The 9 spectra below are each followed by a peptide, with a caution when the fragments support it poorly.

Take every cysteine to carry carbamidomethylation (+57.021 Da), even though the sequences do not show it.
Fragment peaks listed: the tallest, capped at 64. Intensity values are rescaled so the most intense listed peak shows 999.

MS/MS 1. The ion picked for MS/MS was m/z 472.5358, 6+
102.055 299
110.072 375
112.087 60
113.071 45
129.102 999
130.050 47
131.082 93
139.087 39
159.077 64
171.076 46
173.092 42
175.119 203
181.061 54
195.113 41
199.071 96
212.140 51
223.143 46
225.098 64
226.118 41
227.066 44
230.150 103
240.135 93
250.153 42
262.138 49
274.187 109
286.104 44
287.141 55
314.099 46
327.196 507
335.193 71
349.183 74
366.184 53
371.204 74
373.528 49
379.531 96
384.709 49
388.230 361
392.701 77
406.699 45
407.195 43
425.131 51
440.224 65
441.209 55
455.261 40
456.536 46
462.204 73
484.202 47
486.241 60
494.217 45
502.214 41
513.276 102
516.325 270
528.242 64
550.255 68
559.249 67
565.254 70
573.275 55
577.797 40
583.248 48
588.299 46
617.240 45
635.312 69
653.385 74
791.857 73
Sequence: unassigned

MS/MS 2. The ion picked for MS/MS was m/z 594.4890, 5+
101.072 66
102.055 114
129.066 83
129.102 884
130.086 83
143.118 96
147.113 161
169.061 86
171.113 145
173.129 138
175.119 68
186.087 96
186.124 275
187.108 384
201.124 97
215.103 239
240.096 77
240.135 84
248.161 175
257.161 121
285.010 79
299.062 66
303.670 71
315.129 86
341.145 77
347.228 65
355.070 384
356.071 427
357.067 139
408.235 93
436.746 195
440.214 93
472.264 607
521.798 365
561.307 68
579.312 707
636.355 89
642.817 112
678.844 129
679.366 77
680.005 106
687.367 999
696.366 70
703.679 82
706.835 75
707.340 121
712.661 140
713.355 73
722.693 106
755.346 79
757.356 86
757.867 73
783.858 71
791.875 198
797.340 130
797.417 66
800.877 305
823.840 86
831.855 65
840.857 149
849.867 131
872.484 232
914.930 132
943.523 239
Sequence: none found

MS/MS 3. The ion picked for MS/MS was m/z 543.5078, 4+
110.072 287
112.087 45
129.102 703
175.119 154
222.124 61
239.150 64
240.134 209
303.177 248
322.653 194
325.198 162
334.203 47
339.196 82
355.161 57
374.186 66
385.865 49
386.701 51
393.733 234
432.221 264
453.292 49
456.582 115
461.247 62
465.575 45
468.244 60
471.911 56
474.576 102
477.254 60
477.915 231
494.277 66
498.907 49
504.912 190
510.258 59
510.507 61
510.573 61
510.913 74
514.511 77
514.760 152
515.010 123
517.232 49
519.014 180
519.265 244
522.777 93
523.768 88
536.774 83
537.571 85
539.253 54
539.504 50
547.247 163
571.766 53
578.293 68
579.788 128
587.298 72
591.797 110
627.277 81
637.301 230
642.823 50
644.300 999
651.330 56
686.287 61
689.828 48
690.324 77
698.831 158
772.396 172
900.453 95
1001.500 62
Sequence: KRS[+79.9663]VSHGSNHTQKPDEQR (prob. 65%); else KRSVS[+79.9663]HGSNHTQKPDEQR (prob. 30%)
Positional isomers that this scan does not fully resolve.
Protein: Protein PRRC2C (PRRC2C, Q9Y520)
Ion assignments (first sequence):
644.300  y5
110.072  immonium H
432.221  y3
303.177  y2
519.265  p-H3PO4⁴⁺+i
322.653  y5²⁺
519.014  p-H3PO4⁴⁺
772.396  y6
547.247  y4
698.831  y12²⁺
175.119  y1
900.453  y7
536.774  b10-H3PO4²⁺
339.196  b6-H3PO4²⁺
627.277  y5-NH3
690.324  y12-NH3²⁺
587.298  b11-H3PO4²⁺
1001.500  y8
468.244  b9-H3PO4²⁺
651.330  b12-H3PO4²⁺
539.253  p-NH3⁴⁺
386.701  y6²⁺
539.504  p-NH3⁴⁺+i
453.292  b4-H3PO4
517.232  b9²⁺
689.828  y12-H2O²⁺
112.087  immonium R-NH3

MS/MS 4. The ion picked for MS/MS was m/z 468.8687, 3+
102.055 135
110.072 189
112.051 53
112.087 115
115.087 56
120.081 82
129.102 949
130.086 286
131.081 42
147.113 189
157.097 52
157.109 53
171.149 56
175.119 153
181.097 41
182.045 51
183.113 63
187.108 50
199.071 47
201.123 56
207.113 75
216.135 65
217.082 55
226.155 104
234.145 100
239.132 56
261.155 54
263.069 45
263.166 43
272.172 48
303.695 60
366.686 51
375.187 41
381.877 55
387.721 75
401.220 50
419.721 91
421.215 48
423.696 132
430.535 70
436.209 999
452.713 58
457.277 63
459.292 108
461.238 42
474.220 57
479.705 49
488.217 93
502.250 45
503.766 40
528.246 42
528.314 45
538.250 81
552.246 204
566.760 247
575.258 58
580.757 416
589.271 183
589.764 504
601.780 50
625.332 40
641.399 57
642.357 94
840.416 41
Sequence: S[+79.9663]FSRDRDEAGGK (prob. 70%); else SFS[+79.9663]RDRDEAGGK (prob. 25%)
Positional isomers that this scan does not fully resolve.
Protein: Leiomodin-1 (LMOD1, P29536)
Ion assignments (first sequence):
436.209  p-H3PO4³⁺
129.102  y1-H2O
580.757  b11-H3PO4²⁺
130.086  y1-NH3
552.246  b10-H3PO4²⁺
147.113  y1
102.055  immonium E
423.696  b7-H3PO4²⁺
112.087  immonium R-NH3
488.217  b8-H3PO4²⁺
120.081  immonium F
575.258  b5-H3PO4
261.155  y3
366.686  y7²⁺
187.108  y2-NH3
502.250  y9²⁺
131.081  y3²⁺
461.238  y5

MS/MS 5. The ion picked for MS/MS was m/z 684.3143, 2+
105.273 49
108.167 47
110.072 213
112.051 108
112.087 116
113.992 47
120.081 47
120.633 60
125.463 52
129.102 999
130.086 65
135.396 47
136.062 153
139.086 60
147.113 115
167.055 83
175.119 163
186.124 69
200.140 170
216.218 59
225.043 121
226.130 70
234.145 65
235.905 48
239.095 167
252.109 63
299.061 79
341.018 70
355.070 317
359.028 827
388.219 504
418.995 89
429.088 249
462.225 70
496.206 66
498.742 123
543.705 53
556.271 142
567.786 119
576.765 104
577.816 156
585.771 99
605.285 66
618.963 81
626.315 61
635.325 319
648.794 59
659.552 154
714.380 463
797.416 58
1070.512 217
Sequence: AKGSET[+79.9663]PGATPGSK (prob. 80%); else AKGS[+79.9663]ETPGATPGSK (prob. 15%)
Positional isomers that this scan does not fully resolve.
Protein: Splicing factor 3B subunit 1 (SF3B1, O75533)
Ion assignments (first sequence):
129.102  y1-H2O
388.219  y4
714.380  y8
635.325  p-H3PO4²⁺
1070.512  y12-H3PO4
200.140  b2
556.271  b6-H3PO4
147.113  y1
234.145  y2
130.086  y1-NH3
648.794  y13²⁺
797.416  y9-H3PO4

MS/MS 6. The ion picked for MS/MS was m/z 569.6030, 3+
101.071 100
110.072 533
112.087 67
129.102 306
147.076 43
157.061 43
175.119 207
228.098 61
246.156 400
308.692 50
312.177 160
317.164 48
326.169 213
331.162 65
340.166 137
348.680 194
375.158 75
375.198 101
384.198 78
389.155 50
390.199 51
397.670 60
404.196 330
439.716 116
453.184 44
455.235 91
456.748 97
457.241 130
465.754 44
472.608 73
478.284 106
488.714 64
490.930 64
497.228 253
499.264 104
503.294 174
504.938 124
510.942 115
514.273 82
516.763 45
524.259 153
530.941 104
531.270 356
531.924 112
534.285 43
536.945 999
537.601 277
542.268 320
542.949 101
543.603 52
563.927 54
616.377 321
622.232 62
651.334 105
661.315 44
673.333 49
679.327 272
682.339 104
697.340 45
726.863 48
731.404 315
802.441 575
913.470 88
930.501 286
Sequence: RSAS[+79.9663]ASHQADIKEAR (prob. 55%); else RS[+79.9663]ASASHQADIKEAR (prob. 35%)
Positional isomers that this scan does not fully resolve.
Protein: Delta(14)-sterol reductase LBR (LBR, Q14739)
Ion assignments (first sequence):
536.945  p-H3PO4³⁺
802.441  y7
110.072  immonium H
246.156  y2
404.196  b8-H3PO4²⁺
616.377  y5
542.268  b6-H3PO4
731.404  y6
930.501  y8
679.327  b7-H3PO4
497.228  b10-H3PO4²⁺
175.119  y1
503.294  y4
340.166  b7-H3PO4²⁺
457.241  y8-NH3²⁺
439.716  b9-H3PO4²⁺
682.339  b13-H3PO4²⁺
375.198  y3
101.071  immonium Q
456.748  y8-H2O²⁺
455.235  b5-H3PO4
913.470  y8-NH3
384.198  b4-H3PO4
112.087  immonium R-NH3
622.232  b6-H2O
563.927  p-NH3³⁺
389.155  b7²⁺
308.692  y5²⁺
726.863  y14-H3PO4²⁺
465.754  y8²⁺
453.184  b8²⁺
534.285  y9²⁺

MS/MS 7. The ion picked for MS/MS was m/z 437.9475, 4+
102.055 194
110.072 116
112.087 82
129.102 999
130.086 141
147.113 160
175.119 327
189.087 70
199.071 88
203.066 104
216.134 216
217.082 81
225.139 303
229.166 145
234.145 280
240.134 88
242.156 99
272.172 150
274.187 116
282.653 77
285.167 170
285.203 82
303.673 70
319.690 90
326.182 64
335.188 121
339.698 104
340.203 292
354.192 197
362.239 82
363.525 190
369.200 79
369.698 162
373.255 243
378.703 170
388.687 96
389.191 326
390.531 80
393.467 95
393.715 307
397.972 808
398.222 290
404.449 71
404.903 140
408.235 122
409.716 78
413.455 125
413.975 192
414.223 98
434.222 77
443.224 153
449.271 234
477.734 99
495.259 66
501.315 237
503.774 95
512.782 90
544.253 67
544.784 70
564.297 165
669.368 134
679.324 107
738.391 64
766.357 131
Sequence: RKSLS[+79.9663]DSESDDSKSK (prob. 50%); else RKS[+79.9663]LSDSESDDSKSK (prob. 40%); else RKSLSDS[+79.9663]ESDDSKSK (prob. 10%)
Positional isomers that this scan does not fully resolve.
Protein: Chromobox protein homolog 3 (CBX3, Q13185)
Ion assignments (first sequence):
129.102  y1-H2O
225.139  y4²⁺
234.145  y2
449.271  y4
216.134  y2-H2O
102.055  immonium E
378.703  b7-H3PO4²⁺
564.297  y5
147.113  y1
443.224  b8-H3PO4²⁺
130.086  y1-NH3
669.368  b6-H3PO4
766.357  y7
413.455  p-H3PO4⁴⁺
335.188  b6-H3PO4²⁺
679.324  y6
285.203  b2
112.087  immonium R-NH3
362.239  y3
282.653  y5²⁺
544.253  b10-H3PO4²⁺

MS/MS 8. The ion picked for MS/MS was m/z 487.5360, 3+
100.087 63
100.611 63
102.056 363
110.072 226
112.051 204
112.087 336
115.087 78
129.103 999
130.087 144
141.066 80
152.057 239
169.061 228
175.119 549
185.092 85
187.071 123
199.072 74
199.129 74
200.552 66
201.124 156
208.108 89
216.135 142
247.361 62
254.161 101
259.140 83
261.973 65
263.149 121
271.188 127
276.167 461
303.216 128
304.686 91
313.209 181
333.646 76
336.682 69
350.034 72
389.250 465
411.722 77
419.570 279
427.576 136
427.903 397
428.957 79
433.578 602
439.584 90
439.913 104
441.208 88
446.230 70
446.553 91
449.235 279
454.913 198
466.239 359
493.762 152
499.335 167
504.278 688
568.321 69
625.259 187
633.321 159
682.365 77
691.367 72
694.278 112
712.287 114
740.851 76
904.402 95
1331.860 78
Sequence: EGGSKS[+79.9663]DSEDITR (prob. 50%); else EGGSKSDS[+79.9663]EDITR (prob. 30%); else EGGS[+79.9663]KSDSEDITR (prob. 20%)
Positional isomers that this scan does not fully resolve.
Protein: Homeobox protein Meis1 (MEIS1, O00470)
Ion assignments (first sequence):
504.278  y4
175.119  y1
389.250  y3
276.167  y2
102.056  a1
112.087  immonium R-NH3
169.061  b2-H2O
633.321  y5
187.071  b2
904.402  y8-H3PO4
441.208  b5-H2O
259.140  y2-NH3

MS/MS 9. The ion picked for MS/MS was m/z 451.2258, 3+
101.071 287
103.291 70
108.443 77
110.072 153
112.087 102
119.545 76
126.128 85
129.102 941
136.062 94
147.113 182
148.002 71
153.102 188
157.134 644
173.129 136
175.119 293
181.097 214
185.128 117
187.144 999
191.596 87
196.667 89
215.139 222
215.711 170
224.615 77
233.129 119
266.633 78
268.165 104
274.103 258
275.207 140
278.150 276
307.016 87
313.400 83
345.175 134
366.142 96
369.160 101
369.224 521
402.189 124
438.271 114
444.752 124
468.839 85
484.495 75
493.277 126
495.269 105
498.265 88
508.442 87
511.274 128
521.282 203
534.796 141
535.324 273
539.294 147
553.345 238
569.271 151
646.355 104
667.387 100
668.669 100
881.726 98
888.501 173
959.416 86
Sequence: not identified

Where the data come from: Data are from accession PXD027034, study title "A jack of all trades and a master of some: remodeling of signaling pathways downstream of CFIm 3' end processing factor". The sample is from Homo sapiens. The study examines the signalling pathways downstream of the mammalian 3' end processing factor CFIm. Human cell lines with siRNA knockdown or stable overexpression of CFIm25 (NUDT21) or CFIm68 (CPSF6) were profiled by multi-omics, including TMT-labelled proteome and phosphoproteome analysis. These runs are phosphopeptide-enriched TMT pools that each combine several conditions. Instrument: Q Exactive HF.